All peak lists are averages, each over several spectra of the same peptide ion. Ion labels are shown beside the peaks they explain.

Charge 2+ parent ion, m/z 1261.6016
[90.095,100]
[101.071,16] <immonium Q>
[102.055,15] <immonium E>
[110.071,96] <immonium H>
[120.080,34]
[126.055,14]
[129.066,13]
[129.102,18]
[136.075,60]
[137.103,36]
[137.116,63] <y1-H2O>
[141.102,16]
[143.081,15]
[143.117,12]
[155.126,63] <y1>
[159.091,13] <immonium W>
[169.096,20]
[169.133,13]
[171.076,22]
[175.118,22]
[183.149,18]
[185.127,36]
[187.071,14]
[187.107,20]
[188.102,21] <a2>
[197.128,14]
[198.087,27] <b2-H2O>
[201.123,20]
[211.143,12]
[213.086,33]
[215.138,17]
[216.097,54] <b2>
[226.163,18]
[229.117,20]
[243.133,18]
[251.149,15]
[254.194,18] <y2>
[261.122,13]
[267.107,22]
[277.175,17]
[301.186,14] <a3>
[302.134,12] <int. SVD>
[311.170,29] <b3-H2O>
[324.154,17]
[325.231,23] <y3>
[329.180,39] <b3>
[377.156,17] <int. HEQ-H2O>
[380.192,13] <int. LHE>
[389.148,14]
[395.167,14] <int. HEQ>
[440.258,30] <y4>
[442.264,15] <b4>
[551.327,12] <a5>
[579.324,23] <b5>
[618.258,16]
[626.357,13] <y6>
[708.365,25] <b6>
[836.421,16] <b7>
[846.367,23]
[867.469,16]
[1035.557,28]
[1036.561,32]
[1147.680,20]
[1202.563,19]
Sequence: NTLLHEQWC(+58.01)DLLEENSVDAVK(+8.01), 99%
Formula: C102[13C]6H168N26[15N]2O39S
Theoretical neutral mass: 2521.1886 Da
Matched intensity: 43%
Backbone bonds with an ion: 11 of 20

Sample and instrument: The sample comes from Escherichia coli. Spectra were acquired by HCD fragmentation.